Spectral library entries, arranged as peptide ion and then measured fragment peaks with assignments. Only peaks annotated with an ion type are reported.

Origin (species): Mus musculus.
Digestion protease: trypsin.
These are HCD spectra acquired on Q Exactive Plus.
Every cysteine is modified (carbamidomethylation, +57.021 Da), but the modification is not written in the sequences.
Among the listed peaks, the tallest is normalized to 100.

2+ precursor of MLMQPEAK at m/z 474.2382
70.066(34)[P immonium]  84.045(14)[E-H2O immonium]
84.081(32)[K-NH3 immonium]  86.097(82)[L/I immonium]
101.071(10)[Q immonium]  102.055(12)[E immonium]
104.053(65)[M immonium]  129.102(29)[y1-H2O]
130.086(16)[y1-NH3]  147.113(19)[y1]
200.139(5)[y2-H2O]  201.123(36)[y2-NH3]
217.137(100)[a2]  218.152(20)[y2]
227.102(8)[internal-PE]  245.131(25)[b2]
260.107(12)[internal-MQ]  298.140(10)[internal-PEA]
444.245(72)[y4]  465.721(42)[prec-NH3^2+]
554.295(7)[y5-H2O]  555.271(7)[y5-NH3]
572.303(5)[y5]  703.343(34)[y6]
816.430(11)[y7]
Conf.: 0.99